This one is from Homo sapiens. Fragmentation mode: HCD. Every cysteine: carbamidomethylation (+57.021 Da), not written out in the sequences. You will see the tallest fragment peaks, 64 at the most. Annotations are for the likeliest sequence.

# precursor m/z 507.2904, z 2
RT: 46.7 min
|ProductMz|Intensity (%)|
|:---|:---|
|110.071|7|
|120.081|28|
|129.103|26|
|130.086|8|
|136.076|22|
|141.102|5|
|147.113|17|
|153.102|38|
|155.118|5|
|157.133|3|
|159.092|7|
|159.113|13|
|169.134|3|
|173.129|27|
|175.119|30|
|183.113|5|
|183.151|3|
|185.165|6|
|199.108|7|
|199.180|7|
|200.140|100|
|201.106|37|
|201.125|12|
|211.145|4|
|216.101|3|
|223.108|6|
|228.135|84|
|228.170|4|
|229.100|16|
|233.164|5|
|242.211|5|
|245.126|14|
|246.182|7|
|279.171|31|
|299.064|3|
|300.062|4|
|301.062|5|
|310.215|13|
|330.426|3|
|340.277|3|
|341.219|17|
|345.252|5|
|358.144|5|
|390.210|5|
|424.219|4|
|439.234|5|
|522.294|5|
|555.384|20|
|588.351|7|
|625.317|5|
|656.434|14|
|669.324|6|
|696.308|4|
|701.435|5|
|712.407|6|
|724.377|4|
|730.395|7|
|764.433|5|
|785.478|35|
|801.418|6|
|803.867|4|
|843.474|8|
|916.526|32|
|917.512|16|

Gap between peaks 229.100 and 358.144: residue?
Observed difference: 129.044. Matching residue: glutamate (E). Residue mass: 129.043.

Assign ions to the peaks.
129.103,y1-H2O+
130.086,y1-NH3+
147.113,y1+
201.106,a2+
228.170,y2-H2O+
229.100,b2+
246.182,y2+
310.215,PLV internal
345.252,y3+
358.144,b3+
555.384,y5+
656.434,y6+
669.324,b6+
785.478,y7+
916.526,y8+

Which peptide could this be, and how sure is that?
PMETPLVVK (confidence 0.99)